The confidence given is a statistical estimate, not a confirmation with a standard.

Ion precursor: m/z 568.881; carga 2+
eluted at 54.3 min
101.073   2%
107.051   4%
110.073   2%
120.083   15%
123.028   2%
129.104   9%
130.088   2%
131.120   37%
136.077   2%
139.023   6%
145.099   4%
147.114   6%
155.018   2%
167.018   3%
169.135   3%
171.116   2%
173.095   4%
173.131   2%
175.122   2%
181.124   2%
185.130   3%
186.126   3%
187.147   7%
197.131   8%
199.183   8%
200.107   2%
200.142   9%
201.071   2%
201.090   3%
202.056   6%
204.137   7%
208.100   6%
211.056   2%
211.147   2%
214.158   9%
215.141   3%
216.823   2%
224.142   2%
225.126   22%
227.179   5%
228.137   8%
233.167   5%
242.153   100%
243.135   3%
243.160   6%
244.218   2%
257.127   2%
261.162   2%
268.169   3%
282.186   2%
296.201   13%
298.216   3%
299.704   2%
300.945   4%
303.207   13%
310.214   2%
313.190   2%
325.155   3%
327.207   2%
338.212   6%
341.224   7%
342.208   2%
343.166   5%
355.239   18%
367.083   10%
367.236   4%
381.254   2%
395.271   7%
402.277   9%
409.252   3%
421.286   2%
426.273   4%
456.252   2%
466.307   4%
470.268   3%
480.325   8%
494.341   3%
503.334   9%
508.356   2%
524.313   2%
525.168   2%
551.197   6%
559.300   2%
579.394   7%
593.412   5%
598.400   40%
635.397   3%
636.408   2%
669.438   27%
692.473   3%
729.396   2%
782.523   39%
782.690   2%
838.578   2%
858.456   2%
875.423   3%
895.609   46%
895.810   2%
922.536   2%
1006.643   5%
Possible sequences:
1. IQILAPVVVGK | 50%
2. LQILAPVVVGK | 50%
Mass alone cannot separate the I and L versions.
Precursor neutral mass: 1135.747 Da
Peak labels (top candidate): 101.073 is imm(Q), 129.104 is y1-H2O, 130.088 is y1-NH3, 147.114 is y1, 169.135 is int. PV-CO, 185.130 is int. LA, 186.126 is y2-H2O, 197.131 is int. PV, 199.183 is int. IL-CO, 204.137 is y2, 214.158 is a2, 224.142 is b2-H2O, 225.126 is b2-NH3, 227.179 is int. IL, 242.153 is b2, 268.169 is int. APV, 282.186 is int. LAP, 296.201 is int. PVV, 298.216 is int. ILA, 299.704 is y6 2+, 303.207 is y3, 338.212 is b3-NH3, 355.239 is b3, 367.236 is int. APVV, 381.254 is int. LAPV, 395.271 is int. ILAP, 402.277 is y4, 426.273 is int. QILA, 598.400 is y6, 669.438 is y7, 782.523 is y8, 895.609 is y9, 1006.643 is y10-NH3

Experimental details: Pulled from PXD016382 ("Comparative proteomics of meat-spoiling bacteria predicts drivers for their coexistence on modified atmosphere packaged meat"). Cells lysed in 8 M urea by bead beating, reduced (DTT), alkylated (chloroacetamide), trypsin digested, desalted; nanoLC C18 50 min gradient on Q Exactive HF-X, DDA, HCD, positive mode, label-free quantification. Sample conditions: material: bacterial cells; medium: meat simulation medium; time: exponential growth phase. The protein sample was treated with trypsin for digestion. Instrument used: Q Exactive HF-X. Fragmentation used: HCD.